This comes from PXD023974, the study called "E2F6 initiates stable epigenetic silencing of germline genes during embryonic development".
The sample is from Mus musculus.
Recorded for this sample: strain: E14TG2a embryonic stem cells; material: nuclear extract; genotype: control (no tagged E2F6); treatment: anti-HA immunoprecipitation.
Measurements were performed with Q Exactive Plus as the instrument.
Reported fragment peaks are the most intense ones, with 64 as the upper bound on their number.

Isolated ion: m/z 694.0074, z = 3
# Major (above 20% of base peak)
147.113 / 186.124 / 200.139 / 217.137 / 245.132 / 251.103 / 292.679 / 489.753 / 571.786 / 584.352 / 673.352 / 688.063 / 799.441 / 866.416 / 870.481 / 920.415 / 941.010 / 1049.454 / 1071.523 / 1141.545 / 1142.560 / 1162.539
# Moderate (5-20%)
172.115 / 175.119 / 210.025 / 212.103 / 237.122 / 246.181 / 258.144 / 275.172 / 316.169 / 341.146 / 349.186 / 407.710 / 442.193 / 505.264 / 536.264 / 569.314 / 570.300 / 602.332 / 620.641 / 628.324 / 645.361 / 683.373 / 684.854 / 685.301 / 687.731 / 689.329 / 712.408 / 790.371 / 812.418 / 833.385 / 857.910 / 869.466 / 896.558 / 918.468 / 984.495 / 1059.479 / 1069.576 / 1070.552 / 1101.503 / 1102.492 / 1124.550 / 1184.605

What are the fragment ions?
147.113 [y1], 275.172 [y2], 505.264 [y4], 673.352 [y6], 833.385 [y7], 920.415 [y8], 1049.454 [y9], 1162.539 [y10], 866.416 [y15++], 620.641 [y16+++], 349.186 [b3], 689.329 [b6], 790.371 [b7], 918.468 [b8], 258.144 [y2-NH3], 857.910 [y15-NH3++], 341.146 [int(PNE)], 442.193 [int(PNET)], 683.373 [int(PNETKI)]

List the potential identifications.
YGKPNETKIESC[+57.0215]PATEQK
Confidence in the match: 99%